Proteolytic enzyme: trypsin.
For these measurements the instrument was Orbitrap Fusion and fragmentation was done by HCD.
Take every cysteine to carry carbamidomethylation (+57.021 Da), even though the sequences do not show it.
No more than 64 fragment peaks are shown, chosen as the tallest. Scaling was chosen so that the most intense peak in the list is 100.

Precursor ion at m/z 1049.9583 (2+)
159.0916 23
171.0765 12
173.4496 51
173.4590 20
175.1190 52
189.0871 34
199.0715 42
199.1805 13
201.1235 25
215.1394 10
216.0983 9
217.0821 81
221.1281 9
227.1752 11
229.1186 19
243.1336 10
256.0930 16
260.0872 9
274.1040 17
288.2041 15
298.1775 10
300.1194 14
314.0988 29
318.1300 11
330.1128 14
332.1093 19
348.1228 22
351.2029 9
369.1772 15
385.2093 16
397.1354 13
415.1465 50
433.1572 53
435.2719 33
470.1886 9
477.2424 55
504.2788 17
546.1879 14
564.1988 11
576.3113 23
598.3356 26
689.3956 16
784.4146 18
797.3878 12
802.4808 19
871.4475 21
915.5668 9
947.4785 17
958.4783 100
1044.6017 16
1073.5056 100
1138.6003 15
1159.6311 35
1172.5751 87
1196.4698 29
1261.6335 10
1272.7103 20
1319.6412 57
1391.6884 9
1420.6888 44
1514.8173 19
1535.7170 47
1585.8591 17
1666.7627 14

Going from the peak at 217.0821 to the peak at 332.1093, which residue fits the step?
The gap amounts to 115.0272; the matching residue is aspartate (D) at residue mass 115.0269.

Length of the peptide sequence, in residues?
17 residues.

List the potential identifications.
DTDTMDTFVDSSWYFLR
Assignment confidence: 99%

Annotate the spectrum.
y1+ (175.1190); y2+ (288.2041); y3+ (435.2719); y4+ (598.3356); y5+ (784.4146); y6+ (871.4475); y7+ (958.4783); y8+ (1073.5056); y9+ (1172.5751); y10+ (1319.6412); y11+ (1420.6888); y12+ (1535.7170); y13+ (1666.7627); b2+ (217.0821); b3+ (332.1093); b4+ (433.1572); b5+ (564.1988); b2-H2O+ (199.0715); b3-H2O+ (314.0988); b4-H2O+ (415.1465); b5-H2O+ (546.1879); a2+ (189.0871); int(TDT-H2O) (300.1194); int(TDT) (318.1300); int(DTM-H2O) (330.1128); int(DTM) (348.1228); immonium W (159.0916)